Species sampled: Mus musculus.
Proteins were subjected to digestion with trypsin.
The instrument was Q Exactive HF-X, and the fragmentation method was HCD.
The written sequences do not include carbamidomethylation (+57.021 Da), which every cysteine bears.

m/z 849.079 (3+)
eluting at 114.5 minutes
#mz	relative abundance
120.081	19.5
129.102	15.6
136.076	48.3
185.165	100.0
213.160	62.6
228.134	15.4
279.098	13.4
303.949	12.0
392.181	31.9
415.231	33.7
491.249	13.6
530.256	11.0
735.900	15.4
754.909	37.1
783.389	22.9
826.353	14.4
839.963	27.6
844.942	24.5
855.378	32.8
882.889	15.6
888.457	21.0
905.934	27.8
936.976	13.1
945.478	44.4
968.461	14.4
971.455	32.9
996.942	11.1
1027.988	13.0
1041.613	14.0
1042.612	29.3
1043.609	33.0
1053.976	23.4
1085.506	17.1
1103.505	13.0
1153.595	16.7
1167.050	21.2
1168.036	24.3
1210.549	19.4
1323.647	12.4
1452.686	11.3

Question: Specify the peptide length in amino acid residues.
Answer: 23 residues long.

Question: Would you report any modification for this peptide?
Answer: No modifications to list.

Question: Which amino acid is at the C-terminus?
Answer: The residue is lysine (K).

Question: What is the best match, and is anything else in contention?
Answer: VLYDLMNMLELNQLGHMDGPGGK [confident]

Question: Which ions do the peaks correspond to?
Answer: 185.165 (a2), 213.160 (b2), 136.076 (imm. Y), 415.231 (y5), 971.455 (y18²⁺), 855.378 (y9), 392.181 (int LYD), 905.934 (y17²⁺), 783.389 (y15²⁺), 1167.050 (y21²⁺), 1210.549 (y12), 1085.506 (y20²⁺), 129.102 (y1-H2O), 228.134 (int LN), 968.461 (y10), 491.249 (b4), 279.098 (int YD), 1027.988 (y19²⁺), 1323.647 (y13), 1452.686 (y14), 530.256 (y6)